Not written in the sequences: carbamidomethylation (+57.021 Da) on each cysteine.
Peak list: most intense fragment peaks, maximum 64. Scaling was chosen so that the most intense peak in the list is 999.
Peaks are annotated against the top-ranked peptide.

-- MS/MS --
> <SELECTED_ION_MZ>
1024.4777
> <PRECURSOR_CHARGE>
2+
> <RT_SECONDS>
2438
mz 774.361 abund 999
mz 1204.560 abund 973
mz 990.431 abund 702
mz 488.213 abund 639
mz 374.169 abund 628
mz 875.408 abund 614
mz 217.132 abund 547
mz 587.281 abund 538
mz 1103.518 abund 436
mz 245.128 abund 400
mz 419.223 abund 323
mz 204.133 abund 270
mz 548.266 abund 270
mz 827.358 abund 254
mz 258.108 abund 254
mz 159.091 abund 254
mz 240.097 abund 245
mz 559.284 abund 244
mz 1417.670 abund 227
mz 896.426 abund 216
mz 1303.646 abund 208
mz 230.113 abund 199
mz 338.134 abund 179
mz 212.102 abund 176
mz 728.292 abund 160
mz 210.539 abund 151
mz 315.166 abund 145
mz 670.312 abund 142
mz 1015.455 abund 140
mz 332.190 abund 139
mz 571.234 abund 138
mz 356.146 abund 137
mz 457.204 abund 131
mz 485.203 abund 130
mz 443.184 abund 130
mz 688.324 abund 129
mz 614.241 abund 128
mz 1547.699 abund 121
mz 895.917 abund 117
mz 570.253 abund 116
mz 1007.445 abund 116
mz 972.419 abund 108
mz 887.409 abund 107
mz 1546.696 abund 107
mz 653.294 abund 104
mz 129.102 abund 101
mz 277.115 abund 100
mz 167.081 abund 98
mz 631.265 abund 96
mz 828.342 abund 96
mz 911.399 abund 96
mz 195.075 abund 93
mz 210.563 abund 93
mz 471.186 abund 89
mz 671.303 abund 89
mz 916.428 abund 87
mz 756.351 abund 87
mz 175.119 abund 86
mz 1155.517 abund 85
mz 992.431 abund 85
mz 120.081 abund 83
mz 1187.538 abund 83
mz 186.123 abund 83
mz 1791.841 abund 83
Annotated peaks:
- 204.133: y2
- 332.190: y3
- 419.223: y4
- 548.266: y5
- 774.361: y7
- 875.408: y8
- 990.431: y9
- 1103.518: y10
- 1204.560: y11
- 1303.646: y12
- 1417.670: y13
- 1546.696: y14
- 895.917: y16++
- 258.108: b2
- 631.265: b5
- 129.102: y1-H2O
- 186.123: y2-H2O
- 315.166: y3-NH3
- 756.351: y7-H2O
- 972.419: y9-H2O
- 1187.538: y11-NH3
- 887.409: y16-NH3++
- 240.097: b2-H2O
- 338.134: b3-NH3
- 485.203: b4-NH3
- 614.241: b5-NH3
- 728.292: b6-NH3
- 827.358: b7-NH3
- 1155.517: b10-H2O
- 230.113: a2
- 1015.455: precursor-H2O++
- 217.132: internal PF-CO
- 245.128: internal PF
- 277.115: internal FE
- 356.146: internal PEE
- 374.169: internal EPF
- 488.213: internal PFEN
- 571.234: internal PEESQ
- 587.281: internal PFENV
- 688.324: internal PFENVT
- 120.081: imm. F
- 896.426: y16++ isotope
- 1547.699: y14 isotope
Peptide call: QEPFENVTIDTPEESQGK
Probability correct: 99%
Formula: C87H134N22O35 | Precursor mass error: +1.3 ppm | Share of listed intensity explained: 82% | Bonds covered: 13 of 17 | Observed mass: 2046.941 Da

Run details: Protease for the digest: trypsin. Measurements were performed with Q Exactive HF-X as the instrument.